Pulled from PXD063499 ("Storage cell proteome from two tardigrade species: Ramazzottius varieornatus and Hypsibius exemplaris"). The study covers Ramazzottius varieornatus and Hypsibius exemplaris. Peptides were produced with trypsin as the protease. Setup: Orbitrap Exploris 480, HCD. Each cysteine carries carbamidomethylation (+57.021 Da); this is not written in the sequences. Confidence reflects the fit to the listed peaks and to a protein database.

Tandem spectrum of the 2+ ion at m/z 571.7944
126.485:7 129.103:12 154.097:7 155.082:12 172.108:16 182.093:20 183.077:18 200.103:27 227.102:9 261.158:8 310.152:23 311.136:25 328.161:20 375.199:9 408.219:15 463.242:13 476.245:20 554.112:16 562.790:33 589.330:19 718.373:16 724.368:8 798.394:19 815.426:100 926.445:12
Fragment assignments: 261.158 (y2), 375.199 (y3), 476.245 (y4), 589.330 (y5), 718.373 (y6), 815.426 (y7), 408.219 (y7++), 200.103 (b2), 328.161 (b3), 129.103 (y1-H2O), 798.394 (y7-NH3), 463.242 (y8-H2O++), 182.093 (b2-H2O), 183.077 (b2-NH3), 310.152 (b3-H2O), 311.136 (b3-NH3), 172.108 (a2), 562.790 (precursor-H2O++), 227.102 (PE internal)
Possible sequences:
#1 QAQPELTNNK [0.99]
Elemental formula: C47H79N15O18
Error: +1.3 ppm
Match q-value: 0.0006
Source protein: Filamin-A (BV898_02899, A0A1W0X6M3)
Observed mass: 1141.574 Da